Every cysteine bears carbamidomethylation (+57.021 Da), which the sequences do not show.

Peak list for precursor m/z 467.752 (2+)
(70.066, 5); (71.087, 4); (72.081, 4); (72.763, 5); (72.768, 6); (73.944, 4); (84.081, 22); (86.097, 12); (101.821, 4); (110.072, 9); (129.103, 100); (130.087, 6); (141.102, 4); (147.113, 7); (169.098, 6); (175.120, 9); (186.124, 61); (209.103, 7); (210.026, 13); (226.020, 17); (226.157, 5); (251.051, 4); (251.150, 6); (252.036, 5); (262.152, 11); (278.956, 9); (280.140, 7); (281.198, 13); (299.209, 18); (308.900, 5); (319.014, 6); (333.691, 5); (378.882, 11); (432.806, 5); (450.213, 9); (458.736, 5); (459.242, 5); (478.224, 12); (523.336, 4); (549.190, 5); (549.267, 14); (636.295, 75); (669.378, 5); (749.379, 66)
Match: GKISASESR
P(correct): 0.99
Explained intensity: 53%; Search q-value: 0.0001; Taxon: Arabidopsis thaliana; Neutral mass: 933.489 Da
Interpreted peaks:
* 636.30 = y6+
* 749.38 = y7+
* 186.12 = b2+
* 84.08 = Imm-K-NH3
* 299.21 = b3+
* 549.27 = y5+
* 281.20 = b3-H2O+
* 478.22 = y4+
* 86.10 = Imm-L/I
* 262.15 = y2+
* 175.12 = y1+
* 169.10 = b2-NH3+
* 459.24 = p-NH3++

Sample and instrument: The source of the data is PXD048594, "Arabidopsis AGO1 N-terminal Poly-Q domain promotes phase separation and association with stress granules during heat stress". This sample is of Arabidopsis thaliana origin. Experimental condition: material: seedlings, GFP immunoprecipitate. Proteins were subjected to digestion with trypsin. Measured on Q Exactive Plus.